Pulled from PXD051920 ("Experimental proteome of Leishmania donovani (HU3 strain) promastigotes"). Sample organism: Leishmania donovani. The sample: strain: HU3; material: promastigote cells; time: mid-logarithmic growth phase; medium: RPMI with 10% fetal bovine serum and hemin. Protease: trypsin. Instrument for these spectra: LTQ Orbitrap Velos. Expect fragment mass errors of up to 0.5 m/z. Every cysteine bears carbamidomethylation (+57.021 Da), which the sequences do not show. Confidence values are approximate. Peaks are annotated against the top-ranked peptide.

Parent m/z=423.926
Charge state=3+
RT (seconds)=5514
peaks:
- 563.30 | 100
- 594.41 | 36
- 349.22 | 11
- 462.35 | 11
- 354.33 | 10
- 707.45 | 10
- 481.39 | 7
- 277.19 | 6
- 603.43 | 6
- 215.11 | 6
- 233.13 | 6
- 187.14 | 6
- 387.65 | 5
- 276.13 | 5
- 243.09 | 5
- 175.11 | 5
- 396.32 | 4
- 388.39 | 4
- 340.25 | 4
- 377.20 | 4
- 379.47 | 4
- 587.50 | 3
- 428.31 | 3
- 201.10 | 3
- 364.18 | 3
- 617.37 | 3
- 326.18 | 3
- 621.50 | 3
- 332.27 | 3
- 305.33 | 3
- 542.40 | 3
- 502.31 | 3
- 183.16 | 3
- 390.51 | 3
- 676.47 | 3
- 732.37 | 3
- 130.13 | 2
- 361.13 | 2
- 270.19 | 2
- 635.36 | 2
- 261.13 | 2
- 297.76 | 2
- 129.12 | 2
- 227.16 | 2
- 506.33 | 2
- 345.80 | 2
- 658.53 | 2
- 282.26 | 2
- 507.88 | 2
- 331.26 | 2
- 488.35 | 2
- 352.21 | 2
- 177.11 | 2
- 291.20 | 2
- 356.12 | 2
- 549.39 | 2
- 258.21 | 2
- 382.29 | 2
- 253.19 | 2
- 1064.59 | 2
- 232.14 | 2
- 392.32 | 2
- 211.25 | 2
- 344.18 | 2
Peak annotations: 349.22 y3 | 462.35 y4 | 563.30 y5 | 282.26 y5^2 | 676.47 y6 | 270.19 b2 | 481.39 b4 | 594.41 b5 | 297.76 b5^2 | 707.45 b6 | 354.33 b6^2 | 129.12 y1-18 | 130.13 y1-17 | 331.26 y3-18
Best match: LRPNLITLSDK
Posterior probability: 99%
Mods: none
Molecular formula: C56H100N16O17
Calculated monoisotopic mass: 1268.7452 Da
Cleavages seen: 6 of 10
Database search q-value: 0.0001
From protein: 3-oxo-5-alpha-steroid 4-dehydrogenase family protein (CGC20_26380, A0A3Q8INK5)
Protein's organism: Leishmania donovani